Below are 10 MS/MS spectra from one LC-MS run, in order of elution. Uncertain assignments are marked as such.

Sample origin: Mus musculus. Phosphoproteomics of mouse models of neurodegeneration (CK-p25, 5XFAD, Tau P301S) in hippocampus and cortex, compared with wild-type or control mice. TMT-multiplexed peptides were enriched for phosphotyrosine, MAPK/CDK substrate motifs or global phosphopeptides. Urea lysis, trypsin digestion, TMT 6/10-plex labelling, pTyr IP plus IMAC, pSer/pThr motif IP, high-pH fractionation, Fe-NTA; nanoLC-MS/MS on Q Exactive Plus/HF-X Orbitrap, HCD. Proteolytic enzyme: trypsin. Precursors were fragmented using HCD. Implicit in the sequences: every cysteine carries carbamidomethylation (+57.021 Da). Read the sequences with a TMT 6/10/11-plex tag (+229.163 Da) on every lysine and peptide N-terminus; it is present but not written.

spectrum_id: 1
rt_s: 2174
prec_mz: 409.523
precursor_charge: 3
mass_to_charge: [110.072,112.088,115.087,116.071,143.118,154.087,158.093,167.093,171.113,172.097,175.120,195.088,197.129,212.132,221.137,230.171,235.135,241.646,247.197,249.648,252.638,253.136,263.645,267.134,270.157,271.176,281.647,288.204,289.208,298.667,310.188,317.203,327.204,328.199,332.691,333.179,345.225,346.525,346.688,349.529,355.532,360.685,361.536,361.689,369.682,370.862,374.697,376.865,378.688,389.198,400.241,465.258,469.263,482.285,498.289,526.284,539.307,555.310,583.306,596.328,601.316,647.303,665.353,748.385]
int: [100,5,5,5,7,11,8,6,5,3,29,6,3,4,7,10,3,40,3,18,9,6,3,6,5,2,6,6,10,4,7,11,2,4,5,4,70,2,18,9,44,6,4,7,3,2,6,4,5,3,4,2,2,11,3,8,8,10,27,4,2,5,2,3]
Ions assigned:
- Imm-H, 110.07
- Imm-R-NH3, 112.09
- internal GL-CO, 143.12
- y1-NH3+, 158.09
- internal GH-CO, 167.09
- internal GL, 171.11
- y1+, 175.12
- internal GH, 195.09
- whole tag, 230.17
- y4++, 241.65
- y5++, 270.16
- y2-NH3+, 271.18
- y2+, 288.20
- a1+, 289.21
- y6++, 298.67
- b1+, 317.20
- y3-NH3+, 328.20
- y7-H3PO4++, 333.18
- y3+, 345.23
- precursor-H3PO4+++, 376.87
- b2-CH4SO+, 400.24
- y4-NH3+, 465.26
- y4+, 482.29
- y5+, 539.31
- y6+, 596.33
- b5-H3PO4+, 647.30
- y7-H3PO4+, 665.35
Interpretation: SM[+15.9949]S[+79.9663]GGHGLR
Match probability: 98%
Source protein: Tuberin (Tsc2, Q61037)
Neutral mass: 1225.547 Da

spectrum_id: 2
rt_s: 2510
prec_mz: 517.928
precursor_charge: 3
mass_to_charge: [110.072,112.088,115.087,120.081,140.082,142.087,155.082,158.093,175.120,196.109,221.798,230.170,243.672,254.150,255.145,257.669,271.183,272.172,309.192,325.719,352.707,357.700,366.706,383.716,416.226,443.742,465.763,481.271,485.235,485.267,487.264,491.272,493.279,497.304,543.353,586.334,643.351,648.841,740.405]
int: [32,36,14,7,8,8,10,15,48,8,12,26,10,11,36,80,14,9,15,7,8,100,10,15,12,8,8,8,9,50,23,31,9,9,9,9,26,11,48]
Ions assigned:
- Imm-R-NH3, 112.09
- internal PG, 155.08
- y1-NH3+, 158.09
- y1+, 175.12
- whole tag, 230.17
- internal PGV, 254.15
- y2-NH3+, 255.15
- b2++, 257.67
- y2+, 272.17
- b4-H3PO4++, 357.70
- y4+, 416.23
- precursor-H3PO4+++, 485.27
- y5+, 487.26
- b2-NH3+, 497.30
- y6+, 586.33
- y7+, 643.35
- y8+, 740.41
Interpretation: QRMS[+79.9663]PGVAGSPR
Match probability: 99%
Source protein: Nuclear receptor coactivator 2 (Ncoa2, Q61026)
Neutral mass: 1550.762 Da

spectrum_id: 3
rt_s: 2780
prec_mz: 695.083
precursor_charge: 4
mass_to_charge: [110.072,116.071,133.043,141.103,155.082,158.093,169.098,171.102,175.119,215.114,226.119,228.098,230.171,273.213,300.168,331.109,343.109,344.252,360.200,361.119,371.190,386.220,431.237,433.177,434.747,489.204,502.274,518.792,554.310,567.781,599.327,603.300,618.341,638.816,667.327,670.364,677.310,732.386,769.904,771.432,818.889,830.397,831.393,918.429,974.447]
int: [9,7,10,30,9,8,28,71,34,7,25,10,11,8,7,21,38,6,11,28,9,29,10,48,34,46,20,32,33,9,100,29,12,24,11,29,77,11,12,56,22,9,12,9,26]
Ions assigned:
- Imm-C(cam), 133.04
- internal PA-CO, 141.10
- internal GP, 155.08
- y1-NH3+, 158.09
- internal PA, 169.10
- y1+, 175.12
- y2-NH3+, 215.11
- internal GPA, 226.12
- whole tag, 230.17
- y7++, 300.17
- y4+, 360.20
- b6-H3PO4++, 386.22
- y5+, 431.24
- b7-H3PO4++, 434.75
- y6+, 502.27
- b9-H3PO4++, 518.79
- b10-H3PO4++, 554.31
- b9++, 567.78
- y7+, 599.33
- b10++, 603.30
- b12-H3PO4++, 618.34
- b11++, 638.82
- b12++, 667.33
- y8+, 670.36
- b6-H3PO4+, 771.43
- y9+, 830.40
- y11+, 974.45
Interpretation: RSTAGS[+79.9663]PPAAAGSGTGPAGSCAPAAGAGR
Match probability: 75%
Also possible: RS[+79.9663]TAGSPPAAAGSGTGPAGSCAPAAGAGR, 10%; RST[+79.9663]AGSPPAAAGSGTGPAGSCAPAAGAGR, 10%
Too few site-determining ions to place the modification firmly.
Source protein: Glucocorticoid-induced transcript 1 protein (Glcci1, Q8K3I9)
Neutral mass: 2776.303 Da

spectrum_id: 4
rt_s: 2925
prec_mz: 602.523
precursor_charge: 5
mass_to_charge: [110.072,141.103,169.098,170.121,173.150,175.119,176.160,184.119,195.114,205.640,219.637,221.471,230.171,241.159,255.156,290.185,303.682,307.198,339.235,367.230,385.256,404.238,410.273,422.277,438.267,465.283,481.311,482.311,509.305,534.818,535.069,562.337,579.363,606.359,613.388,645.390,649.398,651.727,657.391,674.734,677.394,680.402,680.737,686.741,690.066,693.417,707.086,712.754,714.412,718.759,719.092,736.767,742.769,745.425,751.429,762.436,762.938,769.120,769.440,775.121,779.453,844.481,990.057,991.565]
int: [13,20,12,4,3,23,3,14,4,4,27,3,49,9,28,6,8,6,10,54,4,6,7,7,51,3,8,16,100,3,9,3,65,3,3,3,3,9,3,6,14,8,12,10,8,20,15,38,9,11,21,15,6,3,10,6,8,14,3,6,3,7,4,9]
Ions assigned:
- Imm-H, 110.07
- internal AP-CO, 141.10
- internal AP, 169.10
- y1+, 175.12
- b1++, 184.12
- internal PP, 195.11
- b2++, 219.64
- whole tag, 230.17
- b3++, 255.16
- y5++, 290.19
- b4++, 303.68
- a1+, 339.24
- b1+, 367.23
- y3+, 385.26
- a2+, 410.27
- b2+, 438.27
- y4-NH3+, 465.28
- a3+, 481.31
- y4+, 482.31
- b3+, 509.31
- y5-NH3+, 562.34
- y5+, 579.36
- b4+, 606.36
- internal PSAK, 613.39
- b9++, 645.39
- a5+, 649.40
- b5+, 677.39
- y10++, 693.42
- y7+, 844.48
- y13-H3PO4++, 990.06
Interpretation: HAAPAPSAKS[+79.9663]S[+79.9663]PSKHQPPPIR
Match probability: 85%
Also possible: HAAPAPS[+79.9663]AKSS[+79.9663]PSKHQPPPIR, 5%
Too few site-determining ions to place the modification firmly.
Source protein: Dihydropyrimidinase-related protein 1 (Crmp1, P97427)
Neutral mass: 3007.579 Da

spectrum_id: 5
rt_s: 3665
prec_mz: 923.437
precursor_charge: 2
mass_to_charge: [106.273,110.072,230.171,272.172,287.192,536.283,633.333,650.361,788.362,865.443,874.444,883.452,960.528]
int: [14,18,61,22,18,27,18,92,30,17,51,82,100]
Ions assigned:
- whole tag, 230.17
- y2+, 272.17
- b1+, 287.19
- y5-NH3+, 536.28
- y6-NH3+, 633.33
- y6+, 650.36
- b6-H3PO4+, 788.36
- precursor-H3PO4++, 874.44
- y10+, 960.53
Interpretation: GSS[+79.9663]TEDGPGVPPPSPR
Match probability: 40%
Also possible: GSST[+79.9663]EDGPGVPPPSPR, 25%; GS[+79.9663]STEDGPGVPPPSPR, 25%
Too few site-determining ions to place the modification firmly.
Source protein: SH3 and multiple ankyrin repeat domains protein 1 (Shank1, D3YZU1)
Neutral mass: 1844.859 Da

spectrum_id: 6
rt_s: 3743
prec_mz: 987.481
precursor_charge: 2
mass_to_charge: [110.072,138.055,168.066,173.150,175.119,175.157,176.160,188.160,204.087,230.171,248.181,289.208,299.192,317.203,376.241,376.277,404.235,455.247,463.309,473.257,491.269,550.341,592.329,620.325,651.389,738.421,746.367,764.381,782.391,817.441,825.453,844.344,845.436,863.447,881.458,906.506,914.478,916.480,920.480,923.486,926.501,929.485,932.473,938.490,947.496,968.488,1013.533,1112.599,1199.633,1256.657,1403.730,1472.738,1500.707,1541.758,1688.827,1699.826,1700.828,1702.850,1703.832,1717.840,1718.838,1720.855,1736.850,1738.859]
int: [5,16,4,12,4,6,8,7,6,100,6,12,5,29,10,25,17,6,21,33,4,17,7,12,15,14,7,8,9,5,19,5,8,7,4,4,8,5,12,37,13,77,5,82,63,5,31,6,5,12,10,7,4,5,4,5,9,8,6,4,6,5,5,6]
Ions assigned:
- whole tag, 230.17
- a1+, 289.21
- b1+, 317.20
- a2+, 376.24
- y1+, 376.28
- b2+, 404.24
- y2+, 463.31
- b3-H3PO4+, 473.26
- y3+, 550.34
- b4-H3PO4+, 620.33
- y4+, 651.39
- y5+, 738.42
- b6-H3PO4+, 764.38
- y6+, 825.45
- b6-H2O+, 844.34
- b7-H3PO4+, 863.45
- y7+, 926.50
- precursor-H3PO4++, 938.49
- y8+, 1013.53
- y9+, 1112.60
- y10+, 1199.63
- y11+, 1256.66
- y12+, 1403.73
- y13-H3PO4+, 1472.74
- b14-H3PO4+, 1500.71
Interpretation: SSS[+79.9663]FGSVSTSSTSSK
Match probability: 98%
Source protein: Sorting nexin-16 (Snx16, Q8C080)
Neutral mass: 1972.947 Da

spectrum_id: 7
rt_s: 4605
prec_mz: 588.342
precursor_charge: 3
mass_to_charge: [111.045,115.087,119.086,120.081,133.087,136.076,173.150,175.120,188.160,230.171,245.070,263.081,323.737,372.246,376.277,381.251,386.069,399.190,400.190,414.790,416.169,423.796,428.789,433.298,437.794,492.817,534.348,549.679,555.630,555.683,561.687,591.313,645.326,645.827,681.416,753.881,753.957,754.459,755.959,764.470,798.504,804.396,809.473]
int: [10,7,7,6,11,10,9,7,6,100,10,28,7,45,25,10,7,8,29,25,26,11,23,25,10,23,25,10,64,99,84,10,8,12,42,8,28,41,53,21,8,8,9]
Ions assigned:
- Imm-F, 120.08
- whole tag, 230.17
- b3-H3PO4++, 372.25
- y1+, 376.28
- b4-H3PO4++, 428.79
- y2+, 433.30
- b5-H3PO4++, 492.82
- y3+, 534.35
- precursor-H3PO4+++, 555.68
- y4+, 681.42
- y5+, 809.47
Interpretation: SKS[+79.9663]LQFTGK
Match probability: 60%
Also possible: S[+79.9663]KSLQFTGK, 35%
Too few site-determining ions to place the modification firmly.
Source protein: SUN domain-containing ossification factor (Suco, Q8C341)
Neutral mass: 1762.004 Da

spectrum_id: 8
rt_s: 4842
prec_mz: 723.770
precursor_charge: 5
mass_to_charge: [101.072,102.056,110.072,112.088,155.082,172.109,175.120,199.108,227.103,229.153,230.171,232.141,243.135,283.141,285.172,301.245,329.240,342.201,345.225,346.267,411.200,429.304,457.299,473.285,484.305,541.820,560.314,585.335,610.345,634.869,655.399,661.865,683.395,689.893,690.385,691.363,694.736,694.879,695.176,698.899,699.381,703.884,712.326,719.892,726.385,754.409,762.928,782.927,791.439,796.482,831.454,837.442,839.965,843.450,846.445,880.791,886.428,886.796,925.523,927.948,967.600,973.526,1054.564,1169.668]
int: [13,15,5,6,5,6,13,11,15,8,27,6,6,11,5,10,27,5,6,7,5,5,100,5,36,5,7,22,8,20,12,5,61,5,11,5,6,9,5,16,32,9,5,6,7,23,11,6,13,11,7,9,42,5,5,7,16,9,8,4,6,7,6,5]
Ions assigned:
- Imm-Q, 101.07
- Imm-E, 102.06
- Imm-H, 110.07
- Imm-R-NH3, 112.09
- internal PG, 155.08
- y1+, 175.12
- internal PE-CO, 199.11
- internal PE, 227.10
- whole tag, 230.17
- y2+, 232.14
- internal EI, 243.14
- internal PGQ, 283.14
- a1+, 301.25
- b1+, 329.24
- y3+, 345.23
- internal PGQQ, 411.20
- a2+, 429.30
- b2+, 457.30
- y4+, 473.29
- y6++, 484.31
- y7++, 541.82
- y13+++, 560.31
- y8++, 585.34
- y5+, 610.35
- y9++, 634.87
- a4+, 655.40
- b4+, 683.40
- y10-H2O++, 689.89
- y10-NH3++, 690.39
- y10++, 698.90
- b10++, 719.89
- b11-H3PO4++, 754.41
- y11++, 762.93
- y12-NH3++, 782.93
- y12++, 791.44
- b5+, 796.48
- y13-NH3++, 831.45
- y13++, 839.97
- b13-H3PO4++, 846.45
- b13-H2O++, 886.43
- b6+, 925.52
- y6+, 967.60
- b7+, 1054.56
- y8+, 1169.67
Interpretation: VQPEIEELDRS[+79.9663]PSM[+15.9949]PGQQVSDKHQLGR
Match probability: 90%
Also possible: VQPEIEELDRSPS[+79.9663]M[+15.9949]PGQQVSDKHQLGR, 5%
Too few site-determining ions to place the modification firmly.
Source protein: Synaptotagmin-5 (Syt5, Q9R0N5)
Neutral mass: 3613.814 Da

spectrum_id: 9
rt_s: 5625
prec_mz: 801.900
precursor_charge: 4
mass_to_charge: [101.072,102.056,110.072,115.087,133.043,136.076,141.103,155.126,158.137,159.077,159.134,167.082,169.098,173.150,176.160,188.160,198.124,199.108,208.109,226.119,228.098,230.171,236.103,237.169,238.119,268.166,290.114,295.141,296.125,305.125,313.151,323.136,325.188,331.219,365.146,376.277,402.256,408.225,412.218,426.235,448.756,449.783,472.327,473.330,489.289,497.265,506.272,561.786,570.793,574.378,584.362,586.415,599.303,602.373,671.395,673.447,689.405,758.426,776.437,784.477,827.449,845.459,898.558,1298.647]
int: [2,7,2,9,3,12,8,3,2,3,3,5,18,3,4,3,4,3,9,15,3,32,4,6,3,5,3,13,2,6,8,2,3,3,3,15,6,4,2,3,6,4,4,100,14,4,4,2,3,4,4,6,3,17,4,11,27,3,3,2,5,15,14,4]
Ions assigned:
- Imm-Q, 101.07
- Imm-E, 102.06
- Imm-C(cam), 133.04
- Imm-Y, 136.08
- internal PA-CO, 141.10
- internal AS, 159.08
- internal PA, 169.10
- internal PQ-CO, 198.12
- internal TP, 199.11
- internal PQ, 226.12
- whole tag, 230.17
- y2++, 237.17
- internal PAV, 268.17
- internal PQS-H2O, 295.14
- internal PQS, 313.15
- internal PAVG, 325.19
- b1+, 331.22
- internal GSYG, 365.15
- y1+, 376.28
- b2+, 402.26
- internal PAVGS, 412.22
- internal PQSL, 426.24
- y6++, 449.78
- y2+, 473.33
- b3+, 489.29
- a4+, 574.38
- b4-H2O+, 584.36
- y3+, 586.42
- b4+, 602.37
- b5-H2O+, 671.40
- y4+, 673.45
- b5+, 689.41
- b6-H2O+, 758.43
- b6+, 776.44
- y5-NH3+, 784.48
- b7-H3PO4+, 845.46
- y6+, 898.56
Interpretation: TASISSS[+79.9663]PSEGTPAVGSYGCTPQSLPK
Match probability: 60%
Also possible: TASISSSPSEGT[+79.9663]PAVGSYGCTPQSLPK, 15%; TASISSSPSEGTPAVGSYGCT[+79.9663]PQSLPK, 5%
Too few site-determining ions to place the modification firmly.
Neutral mass: 3203.571 Da

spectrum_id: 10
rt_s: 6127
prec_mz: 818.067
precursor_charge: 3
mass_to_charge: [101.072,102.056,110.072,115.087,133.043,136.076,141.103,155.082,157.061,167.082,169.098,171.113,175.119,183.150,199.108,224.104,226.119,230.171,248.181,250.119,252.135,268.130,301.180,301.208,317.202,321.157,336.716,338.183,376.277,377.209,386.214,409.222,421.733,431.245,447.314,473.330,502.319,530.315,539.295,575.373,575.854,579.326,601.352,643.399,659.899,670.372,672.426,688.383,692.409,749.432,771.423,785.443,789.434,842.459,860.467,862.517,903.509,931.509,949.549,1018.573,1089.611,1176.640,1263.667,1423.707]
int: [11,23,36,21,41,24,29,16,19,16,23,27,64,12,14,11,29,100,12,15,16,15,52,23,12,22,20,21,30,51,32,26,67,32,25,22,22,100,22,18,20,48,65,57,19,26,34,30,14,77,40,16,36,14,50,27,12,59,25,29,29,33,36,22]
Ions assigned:
- Imm-C(cam), 133.04
- Imm-Y, 136.08
- internal VA, 171.11
- y1+, 175.12
- whole tag, 230.17
- b1+, 317.20
- y2-NH3+, 321.16
- y2+, 338.18
- y3+, 409.22
- b2+, 431.25
- a3+, 502.32
- b3+, 530.32
- y5+, 579.33
- b4+, 601.35
- b5-H2O+, 670.37
- b5+, 688.38
- y6+, 692.41
- y7+, 749.43
- b6-H2O+, 771.42
- b6+, 789.43
- b7-H2O+, 842.46
- b7+, 860.47
- y8+, 862.52
- a8+, 903.51
- b8+, 931.51
- y9+, 949.55
- y10-H3PO4+, 1018.57
- y11-H3PO4+, 1089.61
- y12-H3PO4+, 1176.64
- y13-H3PO4+, 1263.67
- y14-H3PO4+, 1423.71
Interpretation: SNVASTAACSSAS[+79.9663]SLGLGLAYR
Match probability: 90%
Also possible: SNVASTAACSSASS[+79.9663]LGLGLAYR, 5%
Too few site-determining ions to place the modification firmly.
Source protein: Alpha-internexin (Ina, P46660)
Neutral mass: 2451.179 Da